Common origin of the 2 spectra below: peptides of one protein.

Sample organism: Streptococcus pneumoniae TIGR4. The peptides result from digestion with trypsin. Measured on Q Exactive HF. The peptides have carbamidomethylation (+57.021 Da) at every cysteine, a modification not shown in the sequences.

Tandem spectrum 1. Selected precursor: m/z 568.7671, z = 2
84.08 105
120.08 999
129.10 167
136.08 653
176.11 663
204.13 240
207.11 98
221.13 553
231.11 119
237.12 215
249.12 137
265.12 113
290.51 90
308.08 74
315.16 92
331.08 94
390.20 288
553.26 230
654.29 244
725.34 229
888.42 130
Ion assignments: 120.08 = imm F; 136.08 = imm Y; 221.13 = a2+; 390.20 = y4+; 204.13 = y2+; 553.26 = y5+; 725.34 = y7+; 129.10 = y1-H2O+; 249.12 = b2+; 231.11 = b2-H2O+; 265.12 = int(TY); 84.08 = imm K-NH3; 315.16 = y3-H2O+
Top candidate: FTYATYGEGK
How sure: 0.99

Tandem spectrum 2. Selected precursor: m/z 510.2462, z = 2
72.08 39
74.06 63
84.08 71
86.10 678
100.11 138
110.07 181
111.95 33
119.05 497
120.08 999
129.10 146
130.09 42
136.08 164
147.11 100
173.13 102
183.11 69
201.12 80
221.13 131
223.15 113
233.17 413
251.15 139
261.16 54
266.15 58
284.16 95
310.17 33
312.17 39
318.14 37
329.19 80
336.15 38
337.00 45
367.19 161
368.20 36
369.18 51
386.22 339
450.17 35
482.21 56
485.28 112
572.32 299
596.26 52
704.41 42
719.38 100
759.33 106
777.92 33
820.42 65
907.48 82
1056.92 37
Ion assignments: 120.08 = imm F; 86.10 = imm L/I; 233.17 = a2+; 136.08 = imm Y; 367.19 = y3+; 129.10 = y1-H2O+; 759.33 = y6+; 147.11 = y1+; 84.08 = imm K-NH3; 482.21 = y4+; 261.16 = b2+; 596.26 = y5+; 130.09 = y1-NH3+; 310.17 = y2+
Top candidate: FLYNDGYK
How sure: 0.99
Looks chimeric with: ISTFSVGPGR (2+), giving 201.12 = b2+; 329.19 = y3+; 485.28 = y5+; 572.32 = y6+; 719.38 = y7+; 820.42 = y8+

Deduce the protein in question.
Immunity protein (SP_1988, A0A0H2URR8).

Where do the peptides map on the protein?
FTYATYGEGK (84-93), FLYNDGYK (483-490).

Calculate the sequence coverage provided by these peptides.
3% (18 of 677 residues).